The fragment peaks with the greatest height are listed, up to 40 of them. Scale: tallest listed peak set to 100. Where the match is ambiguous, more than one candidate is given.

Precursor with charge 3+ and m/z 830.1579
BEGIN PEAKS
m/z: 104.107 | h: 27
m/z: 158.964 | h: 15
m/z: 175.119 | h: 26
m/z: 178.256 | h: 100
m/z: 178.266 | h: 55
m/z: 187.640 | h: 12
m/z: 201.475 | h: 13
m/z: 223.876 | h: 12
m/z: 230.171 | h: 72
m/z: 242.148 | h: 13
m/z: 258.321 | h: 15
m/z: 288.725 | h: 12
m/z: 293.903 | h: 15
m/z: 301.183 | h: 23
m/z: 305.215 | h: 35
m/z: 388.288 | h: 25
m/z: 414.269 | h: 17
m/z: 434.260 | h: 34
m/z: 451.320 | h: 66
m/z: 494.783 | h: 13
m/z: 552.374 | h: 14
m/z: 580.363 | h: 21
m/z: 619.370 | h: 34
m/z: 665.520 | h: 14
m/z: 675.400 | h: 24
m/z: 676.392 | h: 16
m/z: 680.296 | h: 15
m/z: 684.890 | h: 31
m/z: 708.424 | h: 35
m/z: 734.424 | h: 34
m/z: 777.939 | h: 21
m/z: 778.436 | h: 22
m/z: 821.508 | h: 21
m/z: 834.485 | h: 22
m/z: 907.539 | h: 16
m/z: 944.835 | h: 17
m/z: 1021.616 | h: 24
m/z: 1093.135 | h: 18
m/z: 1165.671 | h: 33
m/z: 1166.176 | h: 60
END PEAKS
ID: [TMTpro]-ELEEK[TMTpro]MVSLLQEK[TMTpro] - 0.99
Bonds covered: 10 of 12
Interpreted peaks: 451.320 is y1; 708.424 is y3; 305.215 is intact tag; 434.260 is b1; 734.424 is b7++; 619.370 is b5++; 684.890 is b6++; 1021.616 is y6; 834.485 is b9++; 778.436 is b8++ isotope; 777.939 is b8++; 580.363 is y2; 821.508 is y4; 676.392 is b3

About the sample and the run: Sample origin: Mus musculus. Heart tissue was minced, homogenized and lysed in 9 M urea, 50 mM Tris pH 8 with phosphatase and protease inhibitors. LC-MS/MS was run on an Orbitrap Fusion Lumos. The protein sample was treated with trypsin for digestion. Acquisition: HCD on Orbitrap Fusion Lumos.